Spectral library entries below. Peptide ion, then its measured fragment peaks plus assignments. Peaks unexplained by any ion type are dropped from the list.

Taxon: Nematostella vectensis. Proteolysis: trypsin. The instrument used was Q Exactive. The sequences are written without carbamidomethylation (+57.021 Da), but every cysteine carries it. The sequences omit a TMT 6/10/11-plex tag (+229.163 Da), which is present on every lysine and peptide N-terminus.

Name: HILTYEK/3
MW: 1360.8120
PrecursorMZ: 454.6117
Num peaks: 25
102.055 2 imm(E)
110.071 6 imm(H)
136.075 48 imm(Y)
187.143 2 LT-CO internal
197.127 2 LT-H2O internal
215.138 1 LT internal
230.169 35 whole tag
237.122 18 TY-CO internal
247.107 1 TY-H2O internal
265.117 6 TY internal
293.112 2 YE internal
367.228 100 b1
376.274 40 y1
452.316 11 a2
480.311 62 b2
487.306 12 y2-H2O
505.316 48 y2
565.400 10 a3
593.394 14 b3
668.378 25 y3
676.431 22 b4-H2O
694.442 8 b4
751.419 2 y4-H2O
769.425 18 y4
882.508 1 y5
Confidence: confident, 99%

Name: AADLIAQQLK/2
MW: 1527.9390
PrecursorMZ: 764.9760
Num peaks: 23
101.071 5 imm(Q)
230.169 100 whole tag
273.211 12 a1
301.206 14 b1
372.243 11 b2
376.274 49 y1
487.270 66 b3
489.359 16 y2
600.352 25 b4
617.416 11 y3
685.444 5 a5
713.436 25 b5
728.449 4 y4-NH3
745.472 10 y4
784.473 15 b6
816.511 24 y5
912.531 10 b7
929.596 9 y6
1040.591 15 b8
1042.678 12 y7
1153.675 3 b9
1157.705 6 y8
1228.738 5 y9
Confidence: confident, 99%

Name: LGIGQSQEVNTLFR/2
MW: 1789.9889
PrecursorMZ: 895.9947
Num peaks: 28
120.079 12 imm(F)
158.091 5 y1-NH3
175.117 39 y1
216.095 8 QS internal
230.167 100 whole tag
305.157 8 y2-NH3
315.255 21 a1
322.183 5 y2
343.250 29 b1
372.276 6 a2
400.270 35 b2
485.359 15 a3
513.353 24 b3
570.373 10 b4
698.431 15 b5
749.421 11 y6
785.459 6 b6
913.519 9 b7
1006.521 5 y8
1042.559 18 b8
1093.551 12 y9
1141.630 9 b9
1221.606 6 y10
1255.671 5 b10
1278.628 29 y11
1338.703 5 b11-H2O
1391.713 6 y12
1448.731 37 y13
Confidence: confident, 99%

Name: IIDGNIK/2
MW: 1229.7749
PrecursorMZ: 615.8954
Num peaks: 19
230.169 100 whole tag
315.258 30 a1
343.253 46 b1
376.274 32 y1
400.180 2 IDGN internal
428.342 3 a2
456.337 13 b2
489.358 9 y2
571.363 43 b3
586.375 2 y3-NH3
603.401 4 y3
628.384 3 b4
660.422 47 y4
714.432 3 a5
742.426 19 b5
775.448 20 y5
827.514 4 a6
855.511 9 b6
888.532 32 y6
Confidence: fairly confident, 85%
Also possible: LIDGNLK [doubtful, 5%]; LLDGNLK [doubtful, 5%]

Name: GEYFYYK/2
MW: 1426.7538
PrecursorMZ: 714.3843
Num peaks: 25
102.055 3 imm(E)
120.081 7 imm(F)
136.075 13 imm(Y)
230.169 100 whole tag
259.196 5 a1
283.143 2 YF-CO internal
287.190 15 b1
311.137 4 YF internal
376.274 46 y1
388.238 17 a2
416.233 43 b2
539.337 33 y2
551.300 14 a3
579.295 33 b3
698.368 18 a4
702.399 33 y3
705.374 4 prec-H2O 2+
726.363 47 b4
849.467 20 y4
861.430 17 a5
889.425 33 b5
1012.529 14 y5
1024.493 6 a6
1052.487 15 b6
1141.573 4 y6
Confidence: confident, 99%

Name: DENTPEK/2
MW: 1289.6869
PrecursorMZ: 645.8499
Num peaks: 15
230.169 100 whole tag
345.196 33 b1
376.274 40 y1
474.238 20 b2
505.317 4 y2
560.285 5 a3
588.281 21 b3
602.369 52 y3
661.333 17 a4
671.314 4 b4-H2O
689.327 28 b4
703.417 10 y4
817.459 6 y5
915.428 7 b6
946.502 6 y6
Confidence: confident, 99%